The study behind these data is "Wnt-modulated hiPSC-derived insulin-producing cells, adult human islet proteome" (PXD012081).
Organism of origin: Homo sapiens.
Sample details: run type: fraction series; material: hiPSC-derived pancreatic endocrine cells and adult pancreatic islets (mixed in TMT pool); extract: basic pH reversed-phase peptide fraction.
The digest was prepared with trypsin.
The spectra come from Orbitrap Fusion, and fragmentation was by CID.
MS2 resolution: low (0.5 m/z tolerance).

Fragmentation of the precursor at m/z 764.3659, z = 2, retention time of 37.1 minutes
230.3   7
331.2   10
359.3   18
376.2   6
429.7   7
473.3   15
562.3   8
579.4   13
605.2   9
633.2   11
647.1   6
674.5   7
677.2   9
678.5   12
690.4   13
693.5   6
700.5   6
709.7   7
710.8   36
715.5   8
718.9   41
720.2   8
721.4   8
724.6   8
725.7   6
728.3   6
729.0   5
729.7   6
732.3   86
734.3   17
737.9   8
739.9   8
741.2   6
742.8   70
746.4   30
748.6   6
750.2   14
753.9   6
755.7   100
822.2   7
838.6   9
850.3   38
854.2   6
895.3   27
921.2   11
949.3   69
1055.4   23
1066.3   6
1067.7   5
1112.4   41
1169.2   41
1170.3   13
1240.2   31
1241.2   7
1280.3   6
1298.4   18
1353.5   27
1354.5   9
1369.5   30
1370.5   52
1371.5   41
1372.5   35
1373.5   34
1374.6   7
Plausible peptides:
  (+229.16)-ENC(+57.02)GC(+57.02)VYQLR (0.99)
Formula: C60[13C]4H103N18[15N]O20S2; Calculated monoisotopic mass: 1526.7173 Da; Bond coverage: 9 of 9; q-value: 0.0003; Taxon: Homo sapiens; Residues the ladder does not order: none
Peak annotations:
230.3   7 [unknown]
331.2   10 [a1]
359.3   18 [b1]
376.2   6 [unknown]
429.7   7 [unknown]
473.3   15 [b2]
562.3   8 [y4-17]
579.4   13 [y4]
605.2   9 [a3]
633.2   11 [b3]
647.1   6 [unknown]
674.5   7 [unknown]
677.2   9 [unknown]
678.5   12 [y5]
690.4   13 [b4]
693.5   6 [unknown]
700.5   6 [unknown]
709.7   7 [unknown]
710.8   36 [unknown]
715.5   8 [unknown]
718.9   41 [unknown]
720.2   8 [unknown]
721.4   8 [unknown]
724.6   8 [unknown]
725.7   6 [unknown]
728.3   6 [unknown]
729.0   5 [unknown]
729.7   6 [unknown]
732.3   86 [unknown]
734.3   17 [unknown]
737.9   8 [unknown]
739.9   8 [unknown]
741.2   6 [unknown]
742.8   70 [unknown]
746.4   30 [unknown]
748.6   6 [unknown]
750.2   14 [unknown]
753.9   6 [unknown]
755.7   100 [unknown]
822.2   7 [a5]
838.6   9 [y6]
850.3   38 [b5]
854.2   6 [unknown]
895.3   27 [y7]
921.2   11 [unknown]
949.3   69 [b6]
1055.4   23 [y8]
1066.3   6 [unknown]
1067.7   5 [unknown]
1112.4   41 [b7]
1169.2   41 [y9]
1170.3   13 [y9 M+1]
1240.2   31 [b8]
1241.2   7 [b8 M+1]
1280.3   6 [unknown]
1298.4   18 [unknown]
1353.5   27 [b9]
1354.5   9 [b9 M+1]
1369.5   30 [unknown]
1370.5   52 [unknown]
1371.5   41 [unknown]
1372.5   35 [unknown]
1373.5   34 [unknown]
1374.6   7 [unknown]